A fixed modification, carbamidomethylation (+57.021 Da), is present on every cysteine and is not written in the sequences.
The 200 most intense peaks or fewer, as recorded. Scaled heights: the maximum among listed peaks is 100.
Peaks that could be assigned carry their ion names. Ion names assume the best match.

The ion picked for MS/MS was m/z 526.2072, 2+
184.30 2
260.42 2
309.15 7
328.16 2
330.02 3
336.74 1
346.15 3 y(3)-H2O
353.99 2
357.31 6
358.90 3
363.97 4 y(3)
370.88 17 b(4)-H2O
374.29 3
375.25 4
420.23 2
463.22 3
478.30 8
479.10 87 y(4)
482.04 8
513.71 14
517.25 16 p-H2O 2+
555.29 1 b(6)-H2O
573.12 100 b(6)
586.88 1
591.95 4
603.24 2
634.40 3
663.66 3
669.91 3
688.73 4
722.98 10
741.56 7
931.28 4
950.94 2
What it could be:
  GDSEALDEES, secure, 99%
Modifications: none
Chemical formula: C40H62N10O23
Calculated monoisotopic mass: 1050.3989 Da
Error: +0.9 ppm
Matched intensity: 66%
Bonds covered: 2 of 9
Taxon: Homo sapiens
Precursor neutral mass: 1050.400 Da
Order taken from the database: G1-L6, E8-S10

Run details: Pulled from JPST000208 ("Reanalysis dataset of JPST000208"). Sample: Homo sapiens. Sample conditions: material: cultured cells; health: colorectal cancer; mixed cell lines: SW480 (non-metastatic) and SW620 (metastatic). The peptides come from proteins digested with trypsin. Analysis was carried out on LTQ Orbitrap Velos. Expect fragment mass errors of up to 0.5 m/z.